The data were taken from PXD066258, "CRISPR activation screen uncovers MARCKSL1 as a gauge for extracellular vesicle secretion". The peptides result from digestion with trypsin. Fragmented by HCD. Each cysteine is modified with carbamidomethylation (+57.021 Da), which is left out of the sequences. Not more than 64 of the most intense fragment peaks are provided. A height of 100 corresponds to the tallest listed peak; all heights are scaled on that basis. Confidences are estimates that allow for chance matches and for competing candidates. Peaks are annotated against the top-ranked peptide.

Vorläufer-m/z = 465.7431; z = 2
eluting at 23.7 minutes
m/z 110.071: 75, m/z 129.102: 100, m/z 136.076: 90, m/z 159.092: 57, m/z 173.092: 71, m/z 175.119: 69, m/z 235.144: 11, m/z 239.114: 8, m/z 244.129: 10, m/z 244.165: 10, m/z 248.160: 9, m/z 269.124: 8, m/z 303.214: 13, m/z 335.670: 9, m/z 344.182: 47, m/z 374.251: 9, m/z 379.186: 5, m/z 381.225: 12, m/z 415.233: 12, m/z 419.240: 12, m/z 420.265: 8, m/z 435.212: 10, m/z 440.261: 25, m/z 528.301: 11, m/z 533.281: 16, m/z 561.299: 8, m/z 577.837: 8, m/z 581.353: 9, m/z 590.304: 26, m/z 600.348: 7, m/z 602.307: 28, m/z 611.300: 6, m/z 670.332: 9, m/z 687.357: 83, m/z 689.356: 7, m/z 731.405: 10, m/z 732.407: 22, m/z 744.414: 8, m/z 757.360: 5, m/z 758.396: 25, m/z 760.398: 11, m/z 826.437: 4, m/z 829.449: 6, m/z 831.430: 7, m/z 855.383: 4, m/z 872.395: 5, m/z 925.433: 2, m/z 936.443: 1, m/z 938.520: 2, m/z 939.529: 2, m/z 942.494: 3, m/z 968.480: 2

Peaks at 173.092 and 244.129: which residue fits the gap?
For a gap of 71.037, the match is alanine (A), with residue mass 71.037.

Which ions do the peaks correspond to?
175.12 → y1 +R
419.24 → y3 +PF
533.28 → y4 +N
590.30 → y5 +G
687.36 → y6 +P
344.18 → y6^2
758.40 → y7 +A
173.09 → b2 +TA
244.13 → b3 +A
670.33 → y6-NH3
335.67 → y6-NH3^2
269.12 → int PGN

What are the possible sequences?
TAAPGNPFR 0.99

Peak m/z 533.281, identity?
For m/z 533.281, the assignment is y4: the last 4 residues (NPFR), charge 1+.

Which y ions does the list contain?
y1, y3, y4, y5, y6 and y7.